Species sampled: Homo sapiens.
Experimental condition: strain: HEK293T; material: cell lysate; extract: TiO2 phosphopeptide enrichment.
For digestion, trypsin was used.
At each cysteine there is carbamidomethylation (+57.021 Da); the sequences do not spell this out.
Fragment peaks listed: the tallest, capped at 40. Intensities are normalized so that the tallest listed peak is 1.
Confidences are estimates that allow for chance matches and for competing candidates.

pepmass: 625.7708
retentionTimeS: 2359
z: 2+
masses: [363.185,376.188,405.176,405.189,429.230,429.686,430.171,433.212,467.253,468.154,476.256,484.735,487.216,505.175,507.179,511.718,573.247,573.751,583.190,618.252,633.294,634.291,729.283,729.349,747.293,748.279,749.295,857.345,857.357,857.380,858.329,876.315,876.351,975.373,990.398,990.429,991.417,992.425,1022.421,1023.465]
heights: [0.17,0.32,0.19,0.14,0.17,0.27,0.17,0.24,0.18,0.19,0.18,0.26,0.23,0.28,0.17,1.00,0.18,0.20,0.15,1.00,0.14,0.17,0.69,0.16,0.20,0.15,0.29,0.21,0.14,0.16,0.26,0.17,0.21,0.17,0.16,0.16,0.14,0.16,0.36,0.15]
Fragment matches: y3 (505.175); y4 (618.252); y5 (747.293); y7 (1022.421); y7²⁺ (511.718); b3 (376.188); b5 (633.294); y5-H2O (729.283); y6-H2O (857.345); y6-NH3 (858.329); b4-NH3 (487.216); b6-NH3 (729.349); internal FQE (405.176)
Top candidate: DIFQEIY[Phospho]DK
Probability correct: 0.99
Molecular formula: C54H80N11O21P; Precursor error: +0.2 ppm; Backbone bonds with an ion: 5 of 8; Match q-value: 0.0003; Precursor neutral mass: 1249.527 Da